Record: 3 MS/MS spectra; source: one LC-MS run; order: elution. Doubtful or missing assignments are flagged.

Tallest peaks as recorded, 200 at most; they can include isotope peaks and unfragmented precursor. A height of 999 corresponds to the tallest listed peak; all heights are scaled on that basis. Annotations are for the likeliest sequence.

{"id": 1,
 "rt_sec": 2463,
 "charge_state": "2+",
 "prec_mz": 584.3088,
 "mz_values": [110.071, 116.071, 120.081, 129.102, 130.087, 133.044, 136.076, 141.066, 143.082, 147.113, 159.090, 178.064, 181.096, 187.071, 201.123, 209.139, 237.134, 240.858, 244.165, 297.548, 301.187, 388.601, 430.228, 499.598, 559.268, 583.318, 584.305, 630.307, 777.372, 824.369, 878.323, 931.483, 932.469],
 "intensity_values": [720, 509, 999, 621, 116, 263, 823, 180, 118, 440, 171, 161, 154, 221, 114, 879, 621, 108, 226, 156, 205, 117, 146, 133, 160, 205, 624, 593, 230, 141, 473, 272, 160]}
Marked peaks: 147.113 y1 | 559.268 b5 | 630.307 b6 | 777.372 b7 | 129.102 y1-18 | 130.087 y1-17 | 584.305 parent^2+ | 120.081 Imm-F
Sequences that fit: {"KDVDTAFLMK": "medium"}
Measured neutral mass: 1166.603 Da

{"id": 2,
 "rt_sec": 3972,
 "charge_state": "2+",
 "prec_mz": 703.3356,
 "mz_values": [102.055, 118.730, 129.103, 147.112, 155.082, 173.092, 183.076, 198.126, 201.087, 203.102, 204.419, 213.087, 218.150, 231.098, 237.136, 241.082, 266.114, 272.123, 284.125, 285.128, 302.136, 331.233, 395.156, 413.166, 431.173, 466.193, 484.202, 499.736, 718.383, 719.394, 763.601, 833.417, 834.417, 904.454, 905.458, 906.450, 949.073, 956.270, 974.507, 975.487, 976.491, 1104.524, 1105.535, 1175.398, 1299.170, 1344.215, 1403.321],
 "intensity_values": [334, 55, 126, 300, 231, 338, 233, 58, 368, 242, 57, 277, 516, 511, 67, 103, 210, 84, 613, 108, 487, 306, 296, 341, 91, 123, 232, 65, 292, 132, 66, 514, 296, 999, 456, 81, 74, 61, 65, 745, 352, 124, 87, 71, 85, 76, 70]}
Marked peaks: 147.112 y1 | 975.487 y8 | 1104.524 y9 | 173.092 b2 | 302.136 b3 | 431.173 b4 | 129.103 y1-18 | 155.082 b2-18 | 284.125 b3-18 | 413.166 b4-18 | 102.055 Imm-E | 285.128 b3-18 iso1 | 976.491 y8 iso1 | 1105.535 y9 iso1
Sequences that fit: {"TAEEEELAEEKK": "low"}
Measured neutral mass: 1404.657 Da

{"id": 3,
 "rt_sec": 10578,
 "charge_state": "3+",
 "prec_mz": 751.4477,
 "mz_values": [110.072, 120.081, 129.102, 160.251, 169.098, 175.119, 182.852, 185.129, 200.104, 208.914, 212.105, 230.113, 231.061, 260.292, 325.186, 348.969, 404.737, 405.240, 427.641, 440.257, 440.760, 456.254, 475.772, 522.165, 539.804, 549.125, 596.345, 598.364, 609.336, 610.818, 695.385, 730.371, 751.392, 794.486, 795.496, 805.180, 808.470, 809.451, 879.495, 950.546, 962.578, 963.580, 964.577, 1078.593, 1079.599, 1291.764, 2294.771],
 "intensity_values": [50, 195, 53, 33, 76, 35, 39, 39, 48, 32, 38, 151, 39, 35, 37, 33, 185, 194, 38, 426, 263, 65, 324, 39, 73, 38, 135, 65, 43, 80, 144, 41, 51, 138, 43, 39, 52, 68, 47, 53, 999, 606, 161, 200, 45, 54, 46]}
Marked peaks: nothing assigned
Sequences that fit: no confident match
Measured neutral mass: 2251.321 Da

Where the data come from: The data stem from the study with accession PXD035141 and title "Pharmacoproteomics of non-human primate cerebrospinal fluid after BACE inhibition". The sample analysed here came from Macaca mulatta. CSF (50 µL) digested with LysC and trypsin by FASP, desalted on C18 STAGE tips. 1 µg peptides on EASY-nLC 1000, 50 cm C18 column, 270 min gradient, Q Exactive, top 10 fragmentation, label-free quantification. The enzyme used for digestion was trypsin. Fragmentation by HCD; spectra measured on Q Exactive.